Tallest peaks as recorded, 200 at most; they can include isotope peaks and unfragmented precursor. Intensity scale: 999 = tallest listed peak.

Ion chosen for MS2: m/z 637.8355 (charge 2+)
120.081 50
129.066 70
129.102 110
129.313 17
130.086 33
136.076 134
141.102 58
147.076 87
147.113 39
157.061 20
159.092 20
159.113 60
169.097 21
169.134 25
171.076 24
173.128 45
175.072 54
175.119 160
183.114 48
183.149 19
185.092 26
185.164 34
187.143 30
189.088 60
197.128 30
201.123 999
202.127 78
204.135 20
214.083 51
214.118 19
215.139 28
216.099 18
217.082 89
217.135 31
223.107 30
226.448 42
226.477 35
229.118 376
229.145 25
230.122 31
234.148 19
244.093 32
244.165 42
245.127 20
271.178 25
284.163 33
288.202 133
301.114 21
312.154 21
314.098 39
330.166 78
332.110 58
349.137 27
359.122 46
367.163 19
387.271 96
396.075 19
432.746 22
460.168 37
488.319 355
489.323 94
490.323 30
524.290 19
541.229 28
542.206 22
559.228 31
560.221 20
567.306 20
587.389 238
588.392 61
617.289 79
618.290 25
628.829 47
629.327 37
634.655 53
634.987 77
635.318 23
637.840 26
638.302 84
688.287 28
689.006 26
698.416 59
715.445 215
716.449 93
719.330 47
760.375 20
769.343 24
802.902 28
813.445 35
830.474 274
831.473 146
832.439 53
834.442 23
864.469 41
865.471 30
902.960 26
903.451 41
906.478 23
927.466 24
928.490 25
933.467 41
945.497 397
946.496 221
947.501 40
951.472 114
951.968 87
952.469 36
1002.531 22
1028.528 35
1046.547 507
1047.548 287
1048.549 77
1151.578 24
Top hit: DLTDDQVTVLR
Probability: 0.99
Alternative assignments: none in contention
PTMs: none
Elemental formula: C53H91N15O21
Calculated monoisotopic mass: 1273.6514 Da
Precursor error: +4.0 ppm
Matched intensity: 68%
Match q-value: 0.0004
Order not fixed by the main ion series: D1-L2
Peak labels:
ion	m/z
y1	175.119
y2	288.202
y3	387.271
y4	488.319
y5	587.389
y6	715.445
y7	830.474
y8	945.497
y9	1046.547
b2	229.118
b3	330.166
b5	560.221
y2-NH3	271.178
y6-NH3	698.416
y7-NH3	813.445
y9-H2O	1028.528
b3-H2O	312.154
b5-H2O	542.206
b7-H2O	769.343
a2	201.123
precursor-H2O^2	628.829
internal LT-CO	187.143
internal TD-CO	189.088
internal LT-H2O	197.128
internal LT	215.139
internal DQ-CO	216.099
internal TD	217.082
internal DQ	244.093
internal TDD-H2O	314.098
internal TDD	332.110
internal DDQ	359.122
internal TDDQ	460.168
a2 13C	202.127
b2 13C	230.122
y4 13C	489.323
y4 13C2	490.323
y5 13C	588.392
precursor-H2O^2 13C	629.327
y6 13C	716.449
y7 13C	831.473
y8 13C	946.496
y8 13C2	947.501
y9 13C	1047.548
y9 13C2	1048.549

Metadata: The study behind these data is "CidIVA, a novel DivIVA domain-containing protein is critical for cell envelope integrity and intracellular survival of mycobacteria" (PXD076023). Recorded for this sample: organism: Mycobacterium smegmatis; material: cell lysate immunoprecipitate; treatment: anti-FLAG pull-down; time: 12 h growth. Cleavage enzyme: trypsin. Fragment spectra were generated by HCD and measured on orbitrap.